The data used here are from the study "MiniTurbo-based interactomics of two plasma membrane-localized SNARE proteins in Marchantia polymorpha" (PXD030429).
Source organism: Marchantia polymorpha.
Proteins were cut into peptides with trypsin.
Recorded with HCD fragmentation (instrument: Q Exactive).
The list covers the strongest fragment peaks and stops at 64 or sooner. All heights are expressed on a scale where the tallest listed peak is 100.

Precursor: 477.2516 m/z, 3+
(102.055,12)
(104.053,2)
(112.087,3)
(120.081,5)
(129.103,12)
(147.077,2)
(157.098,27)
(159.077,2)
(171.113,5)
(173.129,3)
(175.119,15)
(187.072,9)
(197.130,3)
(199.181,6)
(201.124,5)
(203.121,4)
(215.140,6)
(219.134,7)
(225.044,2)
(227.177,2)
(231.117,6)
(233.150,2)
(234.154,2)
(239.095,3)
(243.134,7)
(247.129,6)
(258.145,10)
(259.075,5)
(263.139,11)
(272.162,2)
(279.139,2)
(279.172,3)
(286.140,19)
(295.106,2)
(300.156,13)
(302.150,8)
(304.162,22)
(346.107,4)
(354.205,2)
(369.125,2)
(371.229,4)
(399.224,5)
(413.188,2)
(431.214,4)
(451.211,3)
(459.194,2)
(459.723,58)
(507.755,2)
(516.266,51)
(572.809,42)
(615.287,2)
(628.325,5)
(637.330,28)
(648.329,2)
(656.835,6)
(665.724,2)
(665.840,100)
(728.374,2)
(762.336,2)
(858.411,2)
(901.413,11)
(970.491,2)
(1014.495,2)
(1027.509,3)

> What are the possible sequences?
1. VGELIGGSQREER, probability 99%

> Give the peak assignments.
y1 = 175.119 | y2 = 304.162 | y7(2+) = 431.214 | y8(2+) = 459.723 | y9(2+) = 516.266 | y10(2+) = 572.809 | y11(2+) = 637.330 | y12(2+) = 665.840 | b2 = 157.098 | b3 = 286.140 | b4 = 399.224 | b12(2+) = 628.325 | y8-NH3 = 901.413 | y8-NH3(2+) = 451.211 | y9-NH3 = 1014.495 | y9-NH3(2+) = 507.755 | y12-H2O(2+) = 656.835 | a2 = 129.103 | a3 = 258.145 | a4 = 371.229 | int GE-CO = 159.077 | int IG = 171.113 | int GE = 187.072 | int LI-CO = 199.181 | int EL-CO = 215.140 | int LI = 227.177 | int EL = 243.134 | int GEL = 300.156 | imm E = 102.055 | imm R-NH3 = 112.087

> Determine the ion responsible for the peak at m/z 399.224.
What appears at m/z 399.224 is b4, namely the first 4 residues (VGEL), charge 1+.

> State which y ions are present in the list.
y1, y2, y7, y8, y9, y10, y11 and y12.

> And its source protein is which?
asparagine--tRNA ligase (AXG93_4530s1270, A0A176VWA0), residues 557 to 569 (not unique: other genes encoding it, 1).